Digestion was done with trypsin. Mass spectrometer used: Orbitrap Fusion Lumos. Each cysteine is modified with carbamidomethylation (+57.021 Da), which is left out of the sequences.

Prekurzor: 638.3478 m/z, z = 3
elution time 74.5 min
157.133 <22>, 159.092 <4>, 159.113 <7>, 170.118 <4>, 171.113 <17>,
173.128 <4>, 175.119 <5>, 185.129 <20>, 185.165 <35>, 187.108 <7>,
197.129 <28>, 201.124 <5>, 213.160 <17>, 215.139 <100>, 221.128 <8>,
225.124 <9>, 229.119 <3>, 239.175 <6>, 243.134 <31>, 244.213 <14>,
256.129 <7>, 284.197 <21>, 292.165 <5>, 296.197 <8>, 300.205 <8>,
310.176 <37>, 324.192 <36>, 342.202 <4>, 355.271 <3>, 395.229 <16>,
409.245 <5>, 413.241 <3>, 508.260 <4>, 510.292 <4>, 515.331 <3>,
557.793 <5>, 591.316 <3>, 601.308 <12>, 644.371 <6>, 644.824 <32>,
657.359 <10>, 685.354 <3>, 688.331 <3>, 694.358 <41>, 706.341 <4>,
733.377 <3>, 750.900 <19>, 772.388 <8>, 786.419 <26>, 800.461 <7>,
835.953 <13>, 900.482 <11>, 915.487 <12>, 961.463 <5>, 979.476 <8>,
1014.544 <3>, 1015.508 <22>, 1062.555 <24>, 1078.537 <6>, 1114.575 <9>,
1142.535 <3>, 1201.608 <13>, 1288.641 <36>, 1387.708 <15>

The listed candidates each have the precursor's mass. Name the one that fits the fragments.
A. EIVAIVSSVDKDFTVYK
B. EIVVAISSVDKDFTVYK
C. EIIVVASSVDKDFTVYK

The peptide is EIVAIVSSVDKDFTVYK (A).

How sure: 99%
Fragment annotation:
ion	m/z
y2	310.176
y3	409.245
y4	510.292
y5	657.359
y6	772.388
y7	900.482
y8	1015.508
y8(2+)	508.260
y9	1114.575
y9(2+)	557.793
y10	1201.608
y10(2+)	601.308
y11	1288.641
y11(2+)	644.824
y12	1387.708
y12(2+)	694.358
y13(2+)	750.900
y14(2+)	786.419
y15(2+)	835.953
b2	243.134
b3	342.202
b4	413.241
y2-H2O	292.165
y12-H2O(2+)	685.354
b2-H2O	225.124
b3-H2O	324.192
b4-H2O	395.229
a2	215.139
AI-CO internal	157.133
VS-CO internal	159.113
VA internal	171.113
TV-CO internal	173.128
AI internal	185.129
IV-CO internal	185.165
VS internal	187.108
TV internal	201.124
IV internal	213.160
IVA internal	284.197